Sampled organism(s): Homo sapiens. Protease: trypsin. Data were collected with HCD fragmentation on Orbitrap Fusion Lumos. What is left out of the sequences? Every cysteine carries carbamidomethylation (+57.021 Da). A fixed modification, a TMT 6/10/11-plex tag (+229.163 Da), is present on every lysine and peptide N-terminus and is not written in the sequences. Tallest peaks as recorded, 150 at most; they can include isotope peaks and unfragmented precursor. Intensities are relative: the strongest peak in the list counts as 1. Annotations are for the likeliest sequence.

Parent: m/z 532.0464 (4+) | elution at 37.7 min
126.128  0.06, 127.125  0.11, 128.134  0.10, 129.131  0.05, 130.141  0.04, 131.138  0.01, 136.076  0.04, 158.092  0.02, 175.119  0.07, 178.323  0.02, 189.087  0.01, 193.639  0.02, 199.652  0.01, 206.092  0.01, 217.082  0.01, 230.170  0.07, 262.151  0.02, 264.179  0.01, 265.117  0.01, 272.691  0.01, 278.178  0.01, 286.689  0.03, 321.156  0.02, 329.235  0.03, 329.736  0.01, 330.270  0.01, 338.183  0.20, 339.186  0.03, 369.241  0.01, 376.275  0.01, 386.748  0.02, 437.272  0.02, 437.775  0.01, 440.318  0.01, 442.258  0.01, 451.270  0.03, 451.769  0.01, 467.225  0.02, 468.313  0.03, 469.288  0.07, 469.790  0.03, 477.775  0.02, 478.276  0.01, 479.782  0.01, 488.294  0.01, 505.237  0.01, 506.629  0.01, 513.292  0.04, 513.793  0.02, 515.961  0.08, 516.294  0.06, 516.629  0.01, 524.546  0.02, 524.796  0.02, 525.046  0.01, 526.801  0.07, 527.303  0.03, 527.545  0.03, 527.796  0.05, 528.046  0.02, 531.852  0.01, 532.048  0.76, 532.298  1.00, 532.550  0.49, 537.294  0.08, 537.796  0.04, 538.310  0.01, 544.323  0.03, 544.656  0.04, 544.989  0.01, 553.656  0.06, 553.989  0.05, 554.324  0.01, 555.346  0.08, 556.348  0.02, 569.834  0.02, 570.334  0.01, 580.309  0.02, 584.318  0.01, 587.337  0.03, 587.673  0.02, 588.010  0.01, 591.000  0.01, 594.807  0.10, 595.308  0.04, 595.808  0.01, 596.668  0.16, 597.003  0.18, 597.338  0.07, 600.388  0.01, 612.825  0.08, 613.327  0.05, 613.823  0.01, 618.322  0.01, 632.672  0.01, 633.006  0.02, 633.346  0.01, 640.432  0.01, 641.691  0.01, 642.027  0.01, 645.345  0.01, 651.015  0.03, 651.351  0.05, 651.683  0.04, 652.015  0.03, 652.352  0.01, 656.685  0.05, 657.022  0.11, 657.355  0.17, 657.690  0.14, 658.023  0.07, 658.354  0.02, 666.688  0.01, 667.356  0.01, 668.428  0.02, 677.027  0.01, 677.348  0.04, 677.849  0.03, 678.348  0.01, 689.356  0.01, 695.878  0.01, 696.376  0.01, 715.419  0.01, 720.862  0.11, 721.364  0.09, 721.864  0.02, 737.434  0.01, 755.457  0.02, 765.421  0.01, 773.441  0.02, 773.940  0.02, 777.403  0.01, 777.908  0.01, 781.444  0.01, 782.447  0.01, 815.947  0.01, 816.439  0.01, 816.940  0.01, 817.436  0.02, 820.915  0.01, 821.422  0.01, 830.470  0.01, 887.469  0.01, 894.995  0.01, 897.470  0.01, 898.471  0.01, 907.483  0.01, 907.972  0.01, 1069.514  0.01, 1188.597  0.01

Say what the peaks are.
175.119 = y1; 338.183 = y2; 467.225 = y3; 580.309 = y4; 469.288 = y5++; 526.801 = y6++; 584.318 = y7++; 612.825 = y8++; 677.348 = y9++; 720.862 = y10++; 777.403 = y11++; 820.915 = y12++; 193.639 = b1++; 286.689 = b3++; 386.748 = b5++; 451.270 = b6++; 479.782 = b7++; 537.294 = b8++; 1188.597 = b9; 594.807 = b9++; 773.441 = b10++; 515.961 = b10+++; 553.656 = b11+++; 596.668 = b12+++; 158.092 = y1-NH3; 321.156 = y2-NH3; 468.313 = b2-NH3; 555.346 = b3-NH3; 278.178 = b3-NH3++; 668.428 = b4-NH3; 755.457 = b5-NH3; 527.545 = p-H2O++++; 527.796 = p-NH3++++; 532.048 = p++++; 189.087 = internal SE-CO; 217.082 = internal SE; 600.388 = internal KIE; 645.345 = internal GDDK; 715.419 = internal DKIE; 136.076 = imm(Y); 230.170 = cleaved tag; 126.128 = tag reporter; 127.125 = tag reporter; 128.134 = tag reporter; 129.131 = tag reporter; 130.141 = tag reporter; 131.138 = tag reporter; 339.186 = y2 isotope; 451.769 = b6++ isotope; 469.790 = y5++ isotope; 516.294 = b10+++ isotope; 516.629 = b10+++ 2nd isotope; 527.303 = y6++ isotope; 528.046 = p-NH3++++ isotope; 532.298 = p++++ isotope; 532.550 = p++++ 2nd isotope; 537.796 = b8++ isotope; 553.989 = b11+++ isotope; 554.324 = b11+++ 2nd isotope; 556.348 = b3-NH3 isotope; 595.308 = b9++ isotope; 595.808 = b9++ 2nd isotope; 597.003 = b12+++ isotope; 597.338 = b12+++ 2nd isotope; 613.327 = y8++ isotope; 613.823 = y8++ 2nd isotope; 677.849 = y9++ isotope; 678.348 = y9++ 2nd isotope; 721.364 = y10++ isotope; 721.864 = y10++ 2nd isotope; 773.940 = b10++ isotope; 777.908 = y11++ isotope; 821.422 = y12++ isotope

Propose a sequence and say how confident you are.
RVSISEGDDKIEYR
ID confidence: near certain, 99%
Alternative assignments: n/a

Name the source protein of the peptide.
rRNA 2'-O-methyltransferase fibrillarin (FBL, P22087), residues 122 to 135.

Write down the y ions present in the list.
y1, y2, y3, y4, y5, y6, y7, y8, y9, y10, y11 and y12.

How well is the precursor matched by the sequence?
Theoretical m/z 532.0468; mass error -0.7 ppm.

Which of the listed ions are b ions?
b1, b3, b5, b6, b7, b8, b9, b10, b11 and b12.